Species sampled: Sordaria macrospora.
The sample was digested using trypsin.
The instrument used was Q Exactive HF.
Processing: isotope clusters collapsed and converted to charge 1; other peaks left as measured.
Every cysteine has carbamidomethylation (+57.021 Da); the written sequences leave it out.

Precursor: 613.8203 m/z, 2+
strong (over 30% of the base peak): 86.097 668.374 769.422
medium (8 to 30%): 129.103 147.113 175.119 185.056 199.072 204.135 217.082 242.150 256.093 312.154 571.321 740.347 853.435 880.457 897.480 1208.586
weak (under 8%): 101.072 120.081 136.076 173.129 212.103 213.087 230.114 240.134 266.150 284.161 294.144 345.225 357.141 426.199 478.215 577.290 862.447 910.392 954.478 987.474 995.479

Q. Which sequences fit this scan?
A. ESIQTPPEGLR (prob. 99%)

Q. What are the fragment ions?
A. 175.119 [y1 +R], 345.225 [y3 +GL], 571.321 [y5 +PE], 668.374 [y6 +P], 769.422 [y7 +T], 897.480 [y8 +Q], 217.082 [b2 +ES], 880.457 [y8-NH3], 199.072 [b2-H2O], 312.154 [b3-H2O], 212.103 [internal QT-H2O], 230.114 [internal QT], 242.150 [internal IQ], 86.097 [immonium L/I], 101.072 [immonium Q]

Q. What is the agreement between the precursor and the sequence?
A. The m/z should be 613.8224 in theory, so the error is -3.4 ppm.

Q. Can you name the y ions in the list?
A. y1, y3, y5, y6, y7 and y8.